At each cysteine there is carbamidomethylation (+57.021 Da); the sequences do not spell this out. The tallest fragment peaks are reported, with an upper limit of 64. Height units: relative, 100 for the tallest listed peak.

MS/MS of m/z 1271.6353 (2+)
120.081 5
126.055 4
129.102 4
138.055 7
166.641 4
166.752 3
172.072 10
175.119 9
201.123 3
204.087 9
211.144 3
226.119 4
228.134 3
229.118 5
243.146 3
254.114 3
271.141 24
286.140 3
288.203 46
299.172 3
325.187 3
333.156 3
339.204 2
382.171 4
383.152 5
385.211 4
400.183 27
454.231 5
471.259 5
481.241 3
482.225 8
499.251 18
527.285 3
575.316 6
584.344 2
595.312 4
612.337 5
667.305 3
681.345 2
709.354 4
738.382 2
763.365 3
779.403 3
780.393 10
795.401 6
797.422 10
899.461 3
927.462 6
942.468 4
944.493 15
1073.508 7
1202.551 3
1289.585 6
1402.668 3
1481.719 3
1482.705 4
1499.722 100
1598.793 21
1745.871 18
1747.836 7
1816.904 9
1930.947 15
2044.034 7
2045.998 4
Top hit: NGVEVINAFVPLSEMFGYATDLR
Chance of being right: 0.99
Modifications: none | Theoretical neutral mass: 2541.2574 Da | Intensity explained: 87% | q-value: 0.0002 | Order not shown by the fragments: N1-G2, A19-D21
Annotated peaks: 175.119 [y1] | 288.203 [y2] | 575.316 [y5] | 738.382 [y6] | 795.401 [y7] | 942.468 [y8] | 1073.508 [y9] | 1202.551 [y10] | 1289.585 [y11] | 1402.668 [y12] | 1499.722 [y13] | 1598.793 [y14] | 1745.871 [y15] | 1816.904 [y16] | 1930.947 [y17] | 2044.034 [y18] | 172.072 [b2] | 271.141 [b3] | 400.183 [b4] | 499.251 [b5] | 612.337 [b6] | 797.422 [b8] | 944.493 [b9] | 1481.719 [y13-H2O] | 1482.705 [y13-NH3] | 254.114 [b3-NH3] | 382.171 [b4-H2O] | 383.152 [b4-NH3] | 481.241 [b5-H2O] | 482.225 [b5-NH3] | 595.312 [b6-NH3] | 709.354 [b7-NH3] | 779.403 [b8-H2O] | 780.393 [b8-NH3] | 927.462 [b9-NH3] | 243.146 [a3] | 471.259 [a5] | 584.344 [a6] | 201.123 [int. LS] | 211.144 [int. PL] | 228.134 [int. IN] | 229.118 [int. VE] | 286.140 [int. GVE] | 299.172 [int. INA] | 333.156 [int. NAF] | 385.211 [int. GVEV] | 120.081 [imm(F)]

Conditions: Proteins were cut into peptides with trypsin. Spectra from Q Exactive HF, fragmentation method HCD.